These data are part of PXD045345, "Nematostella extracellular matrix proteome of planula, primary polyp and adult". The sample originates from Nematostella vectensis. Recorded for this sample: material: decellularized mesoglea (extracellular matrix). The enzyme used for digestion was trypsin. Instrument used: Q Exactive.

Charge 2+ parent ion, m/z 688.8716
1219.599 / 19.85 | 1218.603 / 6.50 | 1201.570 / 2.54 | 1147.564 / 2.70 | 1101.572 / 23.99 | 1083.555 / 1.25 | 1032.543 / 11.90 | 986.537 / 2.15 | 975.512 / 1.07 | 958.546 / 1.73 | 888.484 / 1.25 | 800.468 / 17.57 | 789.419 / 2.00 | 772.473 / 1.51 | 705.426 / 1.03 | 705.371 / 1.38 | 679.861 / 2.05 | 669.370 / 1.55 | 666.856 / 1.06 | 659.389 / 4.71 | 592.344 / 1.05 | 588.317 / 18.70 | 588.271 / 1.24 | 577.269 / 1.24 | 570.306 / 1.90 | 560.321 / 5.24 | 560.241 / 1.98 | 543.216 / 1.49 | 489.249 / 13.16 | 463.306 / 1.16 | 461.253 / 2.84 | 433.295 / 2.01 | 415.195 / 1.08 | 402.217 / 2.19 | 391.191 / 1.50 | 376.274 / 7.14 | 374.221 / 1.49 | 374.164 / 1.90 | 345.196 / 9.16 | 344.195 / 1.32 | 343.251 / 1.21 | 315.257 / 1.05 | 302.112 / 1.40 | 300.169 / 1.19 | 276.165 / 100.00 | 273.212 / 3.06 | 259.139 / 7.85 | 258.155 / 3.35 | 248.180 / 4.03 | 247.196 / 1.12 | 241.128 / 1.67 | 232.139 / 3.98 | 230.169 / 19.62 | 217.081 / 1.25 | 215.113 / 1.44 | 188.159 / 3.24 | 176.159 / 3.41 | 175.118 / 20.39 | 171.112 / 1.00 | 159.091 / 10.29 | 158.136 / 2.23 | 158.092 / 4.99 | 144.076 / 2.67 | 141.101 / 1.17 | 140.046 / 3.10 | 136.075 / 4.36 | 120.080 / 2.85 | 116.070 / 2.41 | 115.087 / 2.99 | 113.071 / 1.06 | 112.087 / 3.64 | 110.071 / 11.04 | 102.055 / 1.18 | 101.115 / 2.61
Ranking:
1) [+229.1629]-DGSVVLWDTR (confidence 0.99)
Modified residues: a TMT 6/10/11-plex tag on the N-terminus | Molecular formula: C58[13C]4H98N15[15N]O19 | Error: -0.9 ppm | Cleavages seen: 8 of 9 | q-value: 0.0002 | Protein: Uncharacterized protein (NEMVEDRAFT_v1g218450, A7SW82) | Position in protein: 170-179 | Observed mass: 1375.729 Da | Residues whose order the peaks leave open: V5-L6
Ions assigned:
175.118: y1
276.165: y2
391.191: y3
577.269: y4
789.419: y6
888.484: y7
975.512: y8
1032.543: y9
345.196: b1
402.217: b2
489.249: b3
588.317: b4
800.468: b6
1101.572: b8
158.092: y1-NH3
258.155: y2-H2O
259.139: y2-NH3
374.164: y3-NH3
560.241: y4-NH3
570.306: b4-H2O
669.370: b5-H2O
1083.555: b8-H2O
374.221: a2
461.253: a3
560.321: a4
772.473: a6
679.861: p-H2O^2
217.081: int(DT)
300.169: int(LW)
302.112: int(WD)
415.195: int(LWD)
112.087: Imm-R-NH3
159.091: Imm-W
230.169: cleaved tag